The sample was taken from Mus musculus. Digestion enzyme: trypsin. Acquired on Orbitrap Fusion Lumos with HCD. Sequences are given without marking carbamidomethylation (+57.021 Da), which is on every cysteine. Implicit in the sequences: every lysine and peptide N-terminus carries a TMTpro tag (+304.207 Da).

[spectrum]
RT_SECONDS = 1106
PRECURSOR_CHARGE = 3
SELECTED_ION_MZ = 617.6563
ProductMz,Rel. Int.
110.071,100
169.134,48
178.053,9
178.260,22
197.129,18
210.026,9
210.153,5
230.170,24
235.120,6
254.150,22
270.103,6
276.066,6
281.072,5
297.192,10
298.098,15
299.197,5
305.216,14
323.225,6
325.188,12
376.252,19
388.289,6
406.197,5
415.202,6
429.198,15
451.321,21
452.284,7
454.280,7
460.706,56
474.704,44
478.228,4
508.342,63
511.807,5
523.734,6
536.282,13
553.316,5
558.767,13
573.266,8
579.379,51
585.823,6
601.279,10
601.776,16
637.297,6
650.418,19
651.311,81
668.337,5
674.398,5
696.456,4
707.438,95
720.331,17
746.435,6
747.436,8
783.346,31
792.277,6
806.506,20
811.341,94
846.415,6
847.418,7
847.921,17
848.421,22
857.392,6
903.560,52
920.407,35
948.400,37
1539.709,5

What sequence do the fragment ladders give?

With m/z 617.6563 and charge 3+, the precursor has a neutral mass of 1849.947 Da.

y ladder, starting at 19.018 for water plus a proton, read from the C-terminus:
y1 451.321: +432.303 = K(+304.21)
y2 508.342: +57.021 = G
y3 579.379: +71.037 = A
y4 650.418: +71.039 = A
y5 707.438: +57.020 = G
y6 806.506: +99.068 = V
y7 903.560: +97.054 = P
From the last y ion to the whole peptide (MH+): 947.39 = an unread stretch

The b ions, taken from the N-terminus, build up from a proton (1.007):
b1 376.252: +375.245 = A with the terminal +304.21
b2 536.282: +160.030 = C(+57.02)
b3 651.311: +115.029 = D
b4 811.341: +160.030 = C(+57.02)
b5 948.400: +137.059 = H

Calculated mass 1849.942 Da; matched peptide ACDCHPVGAAGK.

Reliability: 99%
Annotated peaks: imm(H) (110.071) | y5 (707.438) | b4 (811.341) | b3 (651.311) | y2 (508.342) | y7 (903.560) | y3 (579.379) | int(PV-CO) (169.134) | b5^2 (474.704) | b5 (948.400) | a5 (920.407) | a4 (783.346) | int(PVG) (254.150) | y1 (451.321) | y6 (806.506) | b1 (376.252) | y4 (650.418) | int(PV) (197.129) | int(CH) (298.098) | whole tag (305.216) | b2 (536.282) | int(PVGA) (325.188) | b8^2 (601.279) | y7^2 (452.284) | int(HP) (235.120) | int(CH-CO) (270.103) | int(CD) (276.066)